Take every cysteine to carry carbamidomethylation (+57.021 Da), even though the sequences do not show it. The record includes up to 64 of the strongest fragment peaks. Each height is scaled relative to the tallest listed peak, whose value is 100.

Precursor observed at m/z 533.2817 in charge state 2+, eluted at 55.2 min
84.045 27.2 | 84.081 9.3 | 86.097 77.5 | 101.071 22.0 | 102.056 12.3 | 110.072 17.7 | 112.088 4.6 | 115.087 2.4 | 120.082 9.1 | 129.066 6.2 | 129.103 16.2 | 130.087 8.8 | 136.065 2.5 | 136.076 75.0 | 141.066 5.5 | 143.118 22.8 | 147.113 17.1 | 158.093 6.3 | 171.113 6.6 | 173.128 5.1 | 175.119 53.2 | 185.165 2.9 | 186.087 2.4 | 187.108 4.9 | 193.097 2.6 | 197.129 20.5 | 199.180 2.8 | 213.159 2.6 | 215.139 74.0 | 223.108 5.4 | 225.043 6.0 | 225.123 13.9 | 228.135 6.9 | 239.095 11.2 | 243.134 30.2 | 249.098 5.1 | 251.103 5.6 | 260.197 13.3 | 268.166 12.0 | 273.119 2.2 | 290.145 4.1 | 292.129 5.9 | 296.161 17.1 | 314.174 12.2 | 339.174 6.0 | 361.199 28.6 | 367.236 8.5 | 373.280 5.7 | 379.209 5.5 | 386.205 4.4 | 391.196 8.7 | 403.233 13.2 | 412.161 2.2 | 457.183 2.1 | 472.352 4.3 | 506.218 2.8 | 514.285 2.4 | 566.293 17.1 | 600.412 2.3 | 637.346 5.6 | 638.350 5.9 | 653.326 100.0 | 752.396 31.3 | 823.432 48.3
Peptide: ELAVSYLDR 0.99
Chemical formula: C47H76N12O16
Monoisotopic mass: 1064.5502 Da
Mass error: -1.3 ppm
Bond coverage: 7 of 8
Protein: Vitamin B12-dependent ribonucleotide reductase (Pden_1384, A1B1U1)
Protein positions: 1070-1078
Peak identities: 84.045 Imm-E-H2O, 86.097 Imm-L/I, 102.056 a1, 112.088 Imm-R-NH3, 136.076 Imm-Y, 143.118 AV-CO internal, 158.093 y1-NH3, 171.113 AV internal, 175.119 y1, 187.108 VS internal, 215.139 a2, 223.108 SY-CO internal, 225.123 b2-H2O, 243.134 b2, 251.103 SY internal, 273.119 y2-NH3, 290.145 y2, 296.161 b3-H2O, 314.174 b3, 386.205 y3-NH3, 403.233 y3, 566.293 y4, 653.326 y5, 752.396 y6, 823.432 y7

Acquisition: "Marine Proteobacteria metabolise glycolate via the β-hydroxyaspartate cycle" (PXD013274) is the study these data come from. The sample material stems from Paracoccus denitrificans PD1222. Recorded for this sample: strain: PD1222; material: cells; time: mid-exponential phase; extract: SDS lysate, tryptic peptides (SP3). Digestion protease: trypsin. MS/MS acquired on Q Exactive.